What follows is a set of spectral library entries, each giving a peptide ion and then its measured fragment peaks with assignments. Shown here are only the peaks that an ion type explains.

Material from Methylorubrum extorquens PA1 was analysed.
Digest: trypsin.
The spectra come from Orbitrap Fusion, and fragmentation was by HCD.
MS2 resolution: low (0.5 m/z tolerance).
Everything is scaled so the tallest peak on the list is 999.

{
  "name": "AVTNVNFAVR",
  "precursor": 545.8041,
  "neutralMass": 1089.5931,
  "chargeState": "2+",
  "peaks": {"143.1": [994, "a2"], "171.1": [460, "b2"], "175.2": [220, "y1"], "254.2": [52, "b3-H2O"], "272.1": [82, "b3"], "274.2": [75, "y2"], "328.1": [66, "y3-NH3"], "345.2": [137, "y3"], "368.2": [61, "b4-H2O"], "369.1": [80, "b4-NH3"], "386.1": [90, "b4"], "460.7": [47, "y8²⁺"], "468.3": [49, "b5-NH3"], "485.3": [46, "b5"], "492.3": [317, "y4"], "493.4": [50, "y4 13C"], "501.4": [123, "y9-H2O²⁺"], "536.8": [154, "prec-H2O²⁺"], "589.3": [82, "y5-NH3"], "606.3": [999, "y5"], "607.3": [210, "y5 13C"], "705.5": [442, "y6"], "706.4": [156, "y6 13C"], "819.5": [348, "y7"], "820.5": [214, "y7 13C"], "920.6": [599, "y8"], "921.5": [193, "y8 13C"]}
}
P(correct): 99%